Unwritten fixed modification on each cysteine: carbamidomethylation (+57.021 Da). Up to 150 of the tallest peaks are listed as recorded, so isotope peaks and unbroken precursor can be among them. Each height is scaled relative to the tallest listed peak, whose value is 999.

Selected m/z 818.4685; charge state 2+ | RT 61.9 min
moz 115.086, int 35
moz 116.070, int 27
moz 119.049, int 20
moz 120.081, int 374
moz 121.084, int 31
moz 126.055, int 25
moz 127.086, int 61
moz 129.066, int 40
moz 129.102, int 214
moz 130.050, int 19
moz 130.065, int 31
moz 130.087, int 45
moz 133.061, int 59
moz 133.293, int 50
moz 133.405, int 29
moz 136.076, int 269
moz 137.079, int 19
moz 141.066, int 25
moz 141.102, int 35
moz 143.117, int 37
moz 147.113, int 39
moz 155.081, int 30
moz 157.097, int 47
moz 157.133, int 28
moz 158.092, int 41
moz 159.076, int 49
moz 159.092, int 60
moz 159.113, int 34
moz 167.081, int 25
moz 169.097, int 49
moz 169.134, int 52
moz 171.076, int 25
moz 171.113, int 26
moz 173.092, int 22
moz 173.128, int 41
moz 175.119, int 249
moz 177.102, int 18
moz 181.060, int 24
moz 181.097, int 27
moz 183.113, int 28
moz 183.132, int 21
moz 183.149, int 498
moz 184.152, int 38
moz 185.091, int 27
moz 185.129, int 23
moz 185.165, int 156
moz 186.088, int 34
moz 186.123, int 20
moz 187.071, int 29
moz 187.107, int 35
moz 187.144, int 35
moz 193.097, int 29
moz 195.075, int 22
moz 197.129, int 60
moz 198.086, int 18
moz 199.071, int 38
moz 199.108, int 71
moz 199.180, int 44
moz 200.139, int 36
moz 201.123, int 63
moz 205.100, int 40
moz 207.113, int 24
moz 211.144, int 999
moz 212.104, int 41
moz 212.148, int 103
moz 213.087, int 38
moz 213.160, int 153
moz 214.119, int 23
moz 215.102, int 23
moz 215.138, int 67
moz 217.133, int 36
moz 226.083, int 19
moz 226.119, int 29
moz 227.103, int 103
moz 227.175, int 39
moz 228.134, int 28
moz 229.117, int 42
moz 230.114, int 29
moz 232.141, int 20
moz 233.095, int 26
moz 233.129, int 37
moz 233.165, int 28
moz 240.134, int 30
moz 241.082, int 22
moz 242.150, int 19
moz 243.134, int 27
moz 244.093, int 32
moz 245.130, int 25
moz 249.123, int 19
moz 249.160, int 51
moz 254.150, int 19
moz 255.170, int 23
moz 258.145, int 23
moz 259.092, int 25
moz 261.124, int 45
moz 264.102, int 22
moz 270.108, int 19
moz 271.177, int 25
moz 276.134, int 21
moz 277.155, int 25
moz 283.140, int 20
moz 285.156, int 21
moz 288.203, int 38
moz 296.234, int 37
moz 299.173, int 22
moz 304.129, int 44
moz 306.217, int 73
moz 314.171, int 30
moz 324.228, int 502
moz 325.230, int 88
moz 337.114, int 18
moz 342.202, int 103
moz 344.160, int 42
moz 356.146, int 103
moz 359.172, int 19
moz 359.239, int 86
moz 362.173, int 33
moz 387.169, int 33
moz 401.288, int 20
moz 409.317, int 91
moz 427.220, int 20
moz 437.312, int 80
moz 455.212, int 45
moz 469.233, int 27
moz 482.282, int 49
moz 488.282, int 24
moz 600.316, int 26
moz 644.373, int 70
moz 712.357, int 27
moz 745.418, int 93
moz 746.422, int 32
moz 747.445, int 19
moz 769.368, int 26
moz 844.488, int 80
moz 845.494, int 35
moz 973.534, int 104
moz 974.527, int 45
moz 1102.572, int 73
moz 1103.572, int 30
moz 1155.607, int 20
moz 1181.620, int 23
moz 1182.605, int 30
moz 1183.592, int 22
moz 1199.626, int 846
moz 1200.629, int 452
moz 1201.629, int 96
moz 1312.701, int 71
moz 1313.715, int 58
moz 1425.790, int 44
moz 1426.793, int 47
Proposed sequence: LPLLPEEVTGVEALR, 99%
PTMs: none
Molecular formula: C74H126N18O23
Matched intensity: 62%
Cleavages seen: 12 of 14
Order taken from the database: L1-P2, G10-V11
Ions assigned: 211.144 = b2, 1199.626 = y11, 324.228 = b3, 183.149 = a2, 1200.629 = y11+i, 175.119 = y1, 129.102 = internal GV-CO, 973.534 = y9, 212.148 = b2+i, 227.103 = internal PE, 356.146 = internal PEE, 1201.629 = y11+2i, 745.418 = y7, 409.317 = a4, 325.230 = b3+i, 359.239 = y3, 437.312 = b4, 844.488 = y8, 1102.572 = y10, 306.217 = b3-H2O, 199.108 = internal PE-CO, 1312.701 = y12, 644.373 = y6, 201.123 = internal VT, 1313.715 = y12+i, 159.076 = internal TG, 1426.793 = y13+i, 157.097 = internal GV, 455.212 = internal PEEV, 199.180 = internal LL-CO, 1425.790 = y13, 229.117 = internal EV, 158.092 = y1-NH3, 173.128 = internal VT-CO, 227.175 = internal LL, 288.203 = y2, 184.152 = a2+i, 296.234 = a3, 845.494 = y8+i, 746.422 = y7+i, 240.134 = internal VTG-H2O, 314.171 = internal EAL, 1182.605 = y11-NH3, 1103.572 = y10+i, 157.133 = internal AL-CO, 183.113 = internal VT-H2O, 600.316 = y11^2, 271.177 = y2-NH3, 259.092 = internal EE, 141.066 = internal TG-H2O, 488.282 = y4, 1181.620 = y11-H2O, 258.145 = internal VTG, 185.129 = internal AL, 241.082 = internal EE-H2O

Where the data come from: The digesting enzyme was trypsin. Fragmentation = HCD.